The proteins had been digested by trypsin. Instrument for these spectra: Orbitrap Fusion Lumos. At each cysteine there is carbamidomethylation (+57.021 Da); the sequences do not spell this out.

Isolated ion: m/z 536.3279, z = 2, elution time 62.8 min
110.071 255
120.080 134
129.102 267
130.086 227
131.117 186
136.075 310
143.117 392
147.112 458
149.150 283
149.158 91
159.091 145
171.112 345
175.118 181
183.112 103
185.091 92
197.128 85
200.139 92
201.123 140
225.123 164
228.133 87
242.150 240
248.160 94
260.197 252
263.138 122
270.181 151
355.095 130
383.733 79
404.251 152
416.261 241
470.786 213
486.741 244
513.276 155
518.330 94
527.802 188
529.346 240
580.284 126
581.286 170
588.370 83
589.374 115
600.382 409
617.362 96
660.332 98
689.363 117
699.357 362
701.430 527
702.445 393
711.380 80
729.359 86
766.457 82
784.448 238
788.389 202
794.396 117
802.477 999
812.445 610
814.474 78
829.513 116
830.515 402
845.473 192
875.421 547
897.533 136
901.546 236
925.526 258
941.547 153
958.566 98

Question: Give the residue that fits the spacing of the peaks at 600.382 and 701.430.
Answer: The residue mass of threonine (T) is 101.048, which matches the gap of 101.048.

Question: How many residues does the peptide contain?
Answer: A total of 10 residues.

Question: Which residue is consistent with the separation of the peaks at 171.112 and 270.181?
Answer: They sit 99.069 apart, and that matches valine (V) (residue mass 99.068).

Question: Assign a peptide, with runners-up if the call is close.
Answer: GLVTTAIIQR, confident

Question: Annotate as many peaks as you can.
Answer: 175.118 (y1) | 416.261 (y3) | 529.346 (y4) | 600.382 (y5) | 701.430 (y6) | 802.477 (y7) | 901.546 (y8) | 171.112 (b2) | 270.181 (b3) | 897.533 (b9) | 143.117 (a2)

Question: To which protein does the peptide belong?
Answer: Translation initiation factor IF-2, mitochondrial (MTIF2, P46199), residues 369 to 378.